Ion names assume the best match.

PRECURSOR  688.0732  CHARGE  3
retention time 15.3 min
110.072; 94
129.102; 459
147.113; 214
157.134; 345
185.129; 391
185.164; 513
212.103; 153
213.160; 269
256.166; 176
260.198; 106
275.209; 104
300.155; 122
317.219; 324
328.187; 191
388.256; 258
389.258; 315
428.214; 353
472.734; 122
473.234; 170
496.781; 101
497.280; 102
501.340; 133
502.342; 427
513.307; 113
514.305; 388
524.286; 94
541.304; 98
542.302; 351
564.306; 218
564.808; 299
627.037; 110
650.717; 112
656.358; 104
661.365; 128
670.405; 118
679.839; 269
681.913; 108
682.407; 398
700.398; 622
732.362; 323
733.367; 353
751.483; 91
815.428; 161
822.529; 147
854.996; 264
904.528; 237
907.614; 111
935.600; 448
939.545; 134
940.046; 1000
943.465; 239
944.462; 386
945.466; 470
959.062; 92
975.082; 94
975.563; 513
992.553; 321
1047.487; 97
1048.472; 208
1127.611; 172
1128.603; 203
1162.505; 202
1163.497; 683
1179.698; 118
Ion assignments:
y1 147.113
y2 275.209
y6 700.398
y7 815.428
y10 1127.611
y10(2+) 564.306
y17(2+) 939.545
b2 185.129
b3 256.166
b8 822.529
b9 935.600
b13(2+) 681.913
y1-H2O 129.102
y4-H2O 514.305
a2 157.134
a9 907.614
precursor-NH3(3+) 682.407
internal PSKD 428.214
y10(2+) isotope 564.808
Plausible peptides: {"LAAVTRPLLPSKDPAQEKK": "good"}
Mods: none
Calculated mass: 2061.1946 Da
Mass error: +1.5 ppm
Share of listed intensity explained: 33%
Cleavages seen: 8 of 18
Organism: Akkermansia muciniphila
Measured neutral mass: 2061.198 Da

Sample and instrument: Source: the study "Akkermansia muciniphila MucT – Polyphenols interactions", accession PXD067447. Taxonomy: Akkermansia muciniphila ATCC BAA-835. Conditions of this sample: strain: MucT (ATCC BAA-835); material: cells; medium: basal medium; treatment: vehicle control; time: 21 h. Digested with trypsin. The peptide ions were fragmented by HCD; the mass spectrometer was Orbitrap Exploris 480.